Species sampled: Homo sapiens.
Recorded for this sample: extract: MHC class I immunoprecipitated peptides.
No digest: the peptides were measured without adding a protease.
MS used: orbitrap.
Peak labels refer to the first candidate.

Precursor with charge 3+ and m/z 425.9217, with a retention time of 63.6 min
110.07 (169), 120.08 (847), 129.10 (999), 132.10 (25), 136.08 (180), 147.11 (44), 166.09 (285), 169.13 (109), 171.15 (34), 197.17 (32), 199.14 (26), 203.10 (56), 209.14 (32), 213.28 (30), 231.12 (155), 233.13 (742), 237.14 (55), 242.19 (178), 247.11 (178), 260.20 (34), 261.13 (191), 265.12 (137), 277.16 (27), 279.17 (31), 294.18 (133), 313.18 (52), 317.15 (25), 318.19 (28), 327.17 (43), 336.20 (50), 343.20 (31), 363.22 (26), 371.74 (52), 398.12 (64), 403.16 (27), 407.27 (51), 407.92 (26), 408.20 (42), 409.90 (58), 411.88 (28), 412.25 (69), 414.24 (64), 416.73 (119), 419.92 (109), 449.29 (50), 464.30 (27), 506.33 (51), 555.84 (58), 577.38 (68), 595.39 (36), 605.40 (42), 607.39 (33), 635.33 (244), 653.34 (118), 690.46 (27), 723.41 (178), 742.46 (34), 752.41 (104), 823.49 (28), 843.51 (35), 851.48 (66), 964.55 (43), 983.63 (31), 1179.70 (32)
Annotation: [(166.09, "y1"), (294.18, "y2"), (407.27, "y3"), (506.33, "y4"), (605.40, "y5"), (742.46, "y6"), (371.74, "y6++"), (983.63, "y8"), (555.84, "b9++"), (277.16, "y2-NH3"), (363.22, "y6-NH3++"), (653.34, "b5-H2O"), (327.17, "b5-H2O++"), (752.41, "b6-H2O"), (851.48, "b7-H2O"), (964.55, "b8-H2O"), (265.12, "a2"), (419.92, "precursor-H2O+++"), (336.20, "internal HVV"), (449.29, "internal HVVL"), (464.30, "internal KHVV"), (110.07, "Imm-H"), (120.08, "Imm-F"), (136.08, "Imm-Y")]
Match: EYLKHVVLKF - 99%
Molecular formula: C63H98N14O14
Calculated monoisotopic mass: 1274.7387 Da
Intensity explained: 39%
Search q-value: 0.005
Protein match: Golgin subfamily A member 1 (GOLGA1, Q92805)
Protein positions: 696-705